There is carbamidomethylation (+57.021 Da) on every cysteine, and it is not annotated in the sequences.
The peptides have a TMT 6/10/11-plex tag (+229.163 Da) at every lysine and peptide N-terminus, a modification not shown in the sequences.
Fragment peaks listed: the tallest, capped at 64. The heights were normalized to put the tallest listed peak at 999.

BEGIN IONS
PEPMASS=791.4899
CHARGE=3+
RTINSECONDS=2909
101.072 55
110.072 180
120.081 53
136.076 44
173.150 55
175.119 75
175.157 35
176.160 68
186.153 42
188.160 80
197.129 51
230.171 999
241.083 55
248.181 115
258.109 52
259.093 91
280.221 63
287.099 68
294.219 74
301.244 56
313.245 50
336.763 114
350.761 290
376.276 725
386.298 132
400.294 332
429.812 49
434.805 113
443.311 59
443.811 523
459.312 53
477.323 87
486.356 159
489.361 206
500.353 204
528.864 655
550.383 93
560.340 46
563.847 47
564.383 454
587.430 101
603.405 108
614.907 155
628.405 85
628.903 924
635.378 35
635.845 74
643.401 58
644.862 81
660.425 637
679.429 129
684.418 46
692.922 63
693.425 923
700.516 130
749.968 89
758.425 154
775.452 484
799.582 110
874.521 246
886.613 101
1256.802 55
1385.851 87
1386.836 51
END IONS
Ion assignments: {"230.171": "whole tag", "241.083": "internal-EE-H2O", "258.109": "internal-GAE", "259.093": "internal-EE", "287.099": "internal-DGN", "294.219": "b1++", "350.761": "b2++", "376.276": "y1", "400.294": "b3++", "434.805": "b4-H2O++", "443.811": "b4++", "489.361": "y2", "500.353": "b5++", "528.864": "b6++", "564.383": "b7++", "587.430": "b1", "603.405": "y3", "628.903": "b8++", "643.401": "y4-NH3", "660.425": "y4", "684.418": "b9-H2O++", "693.425": "b9++", "700.516": "b2", "749.968": "b10++", "758.425": "y5-NH3", "775.452": "y5", "799.582": "b3", "874.521": "y6", "886.613": "b4", "1256.802": "b8", "1385.851": "b9"}
Sequence: KLVSIGAEEIVDGNLK
P(correct): 0.99
PTMs: only the fixed ones | Formula: C98[13C]12H189N22[15N]3O31 | Calculated monoisotopic mass: 2371.4295 Da | Precursor mass error: +7.7 ppm | Backbone bonds with an ion: 15 of 15 | Order not fixed by the main ion series: none

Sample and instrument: Organism(s): Mus musculus. The sample: strain: C57BL/6 background; material: tibialis anterior muscle; health: mixed: healthy and Duchenne muscular dystrophy models; time: 80 weeks of age; multiplexed genotypes: wild type, mdx, mdx52 (3 mice each); fraction: IEF fraction 61. The peptides result from digestion with trypsin. The mass spectrometer used was Q Exactive, with HCD as the fragmentation method.